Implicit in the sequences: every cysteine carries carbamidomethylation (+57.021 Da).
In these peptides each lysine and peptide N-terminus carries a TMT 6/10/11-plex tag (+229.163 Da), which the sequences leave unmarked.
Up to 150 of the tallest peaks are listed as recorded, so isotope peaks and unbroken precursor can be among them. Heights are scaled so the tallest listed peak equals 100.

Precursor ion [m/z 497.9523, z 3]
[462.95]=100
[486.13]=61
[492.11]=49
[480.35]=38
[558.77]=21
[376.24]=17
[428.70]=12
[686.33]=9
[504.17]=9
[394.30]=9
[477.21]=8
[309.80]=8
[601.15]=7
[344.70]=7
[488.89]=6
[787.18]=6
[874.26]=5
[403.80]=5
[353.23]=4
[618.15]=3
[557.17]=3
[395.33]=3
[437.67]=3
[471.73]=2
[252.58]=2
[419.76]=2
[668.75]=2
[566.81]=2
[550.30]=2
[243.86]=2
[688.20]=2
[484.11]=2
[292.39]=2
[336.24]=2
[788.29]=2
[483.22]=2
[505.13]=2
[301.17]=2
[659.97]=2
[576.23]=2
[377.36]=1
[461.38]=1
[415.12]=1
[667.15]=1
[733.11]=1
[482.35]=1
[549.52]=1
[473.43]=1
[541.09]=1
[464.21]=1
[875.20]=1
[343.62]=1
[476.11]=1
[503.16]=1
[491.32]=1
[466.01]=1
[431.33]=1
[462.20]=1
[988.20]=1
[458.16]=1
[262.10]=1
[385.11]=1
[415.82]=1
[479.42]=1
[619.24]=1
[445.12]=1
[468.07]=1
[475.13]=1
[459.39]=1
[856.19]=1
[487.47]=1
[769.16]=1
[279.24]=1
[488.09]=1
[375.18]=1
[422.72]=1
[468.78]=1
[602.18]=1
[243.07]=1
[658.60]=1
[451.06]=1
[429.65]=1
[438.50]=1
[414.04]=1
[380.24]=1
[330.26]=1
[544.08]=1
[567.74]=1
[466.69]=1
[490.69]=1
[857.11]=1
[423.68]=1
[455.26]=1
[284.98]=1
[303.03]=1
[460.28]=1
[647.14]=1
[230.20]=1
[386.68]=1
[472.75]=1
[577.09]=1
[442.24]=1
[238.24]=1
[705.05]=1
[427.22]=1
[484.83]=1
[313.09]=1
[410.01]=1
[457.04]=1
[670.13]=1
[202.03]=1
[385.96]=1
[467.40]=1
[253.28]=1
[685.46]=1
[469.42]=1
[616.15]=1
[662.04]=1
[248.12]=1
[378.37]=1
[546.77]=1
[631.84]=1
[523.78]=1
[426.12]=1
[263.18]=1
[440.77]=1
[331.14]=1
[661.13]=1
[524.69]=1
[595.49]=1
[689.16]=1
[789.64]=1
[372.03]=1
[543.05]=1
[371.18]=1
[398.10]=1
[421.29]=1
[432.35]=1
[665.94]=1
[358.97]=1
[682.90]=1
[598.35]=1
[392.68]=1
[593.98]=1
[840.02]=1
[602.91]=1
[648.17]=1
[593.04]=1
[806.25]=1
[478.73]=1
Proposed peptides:
#1 DIVETSNQK 99%
PTMs: only the fixed ones
Molecular formula: C58[13C]8H112N14[15N]2O22
Calculated mass: 1490.8346 Da
Stretches of unproven order: D1-V3
Annotation: 376.24 = y1, 504.17 = y2, 252.58 = y2++, 618.15 = y3, 309.80 = y3++, 353.23 = y4++, 403.80 = y5++, 557.17 = b3, 686.33 = b4, 787.18 = b5, 394.30 = b5++, 874.26 = b6, 437.67 = b6++, 558.77 = b8++, 601.15 = y3-NH3, 428.70 = b6-H2O++, 486.13 = y2-H2O or b7-H2O++, 492.11 = parent-H2O+++, 377.36 = y1 M+1, 505.13 = y2 M+1, 602.18 = y3-NH3 M+1, 619.24 = y3 M+1, 788.29 = b5 M+1, 875.20 = b6 M+1

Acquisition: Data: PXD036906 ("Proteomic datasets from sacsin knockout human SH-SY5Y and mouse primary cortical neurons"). The sample originates from Mus musculus. Peptides were produced with trypsin as the protease. Peptide fragmentation: CID. Fragment m/z values are accurate only to about 0.5.